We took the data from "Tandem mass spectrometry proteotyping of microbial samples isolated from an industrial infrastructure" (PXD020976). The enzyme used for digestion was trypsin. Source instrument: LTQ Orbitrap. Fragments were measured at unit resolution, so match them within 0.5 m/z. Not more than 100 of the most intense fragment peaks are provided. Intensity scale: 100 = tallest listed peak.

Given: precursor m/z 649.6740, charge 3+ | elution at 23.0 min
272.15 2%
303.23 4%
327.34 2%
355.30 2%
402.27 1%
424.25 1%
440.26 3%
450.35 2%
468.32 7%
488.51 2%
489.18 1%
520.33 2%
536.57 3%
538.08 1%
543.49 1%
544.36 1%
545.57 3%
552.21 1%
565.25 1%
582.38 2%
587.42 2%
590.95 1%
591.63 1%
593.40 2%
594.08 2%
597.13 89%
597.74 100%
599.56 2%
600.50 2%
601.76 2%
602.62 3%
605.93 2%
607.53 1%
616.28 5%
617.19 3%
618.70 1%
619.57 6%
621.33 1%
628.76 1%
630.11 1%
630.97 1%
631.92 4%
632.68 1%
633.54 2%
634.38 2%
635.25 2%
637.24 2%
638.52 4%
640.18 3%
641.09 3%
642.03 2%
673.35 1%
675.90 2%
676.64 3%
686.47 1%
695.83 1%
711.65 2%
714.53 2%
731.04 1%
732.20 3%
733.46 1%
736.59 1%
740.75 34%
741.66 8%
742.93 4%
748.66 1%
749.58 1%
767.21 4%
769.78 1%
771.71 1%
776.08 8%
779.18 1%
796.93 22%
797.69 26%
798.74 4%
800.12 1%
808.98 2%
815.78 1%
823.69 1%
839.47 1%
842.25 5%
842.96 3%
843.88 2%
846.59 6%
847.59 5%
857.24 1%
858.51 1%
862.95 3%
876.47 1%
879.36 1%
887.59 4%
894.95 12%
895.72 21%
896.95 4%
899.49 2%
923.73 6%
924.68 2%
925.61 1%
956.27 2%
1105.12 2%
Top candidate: TGPVIEIFDIEDSVEKR, almost certain, 99%
Chemical formula: C86H139N21O30; Theoretical neutral mass: 1945.9997 Da; Explained intensity: 36%; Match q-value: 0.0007; Protein match: NAD-specific glutamate dehydrogenase (LEL_02317, A0A168I6L0); Position in protein: 265-281; Neutral mass: 1946.000 Da; Stretches of unproven order: E6-I7, F8-E15, K16-R17
Peak labels:
303.23: y2+
355.30: b4+
468.32: b5+
597.13: y15+++ or b6+
619.57: y10++
740.75: y12++
796.93: y13++
846.59: y14++
894.95: y15++
923.73: y16++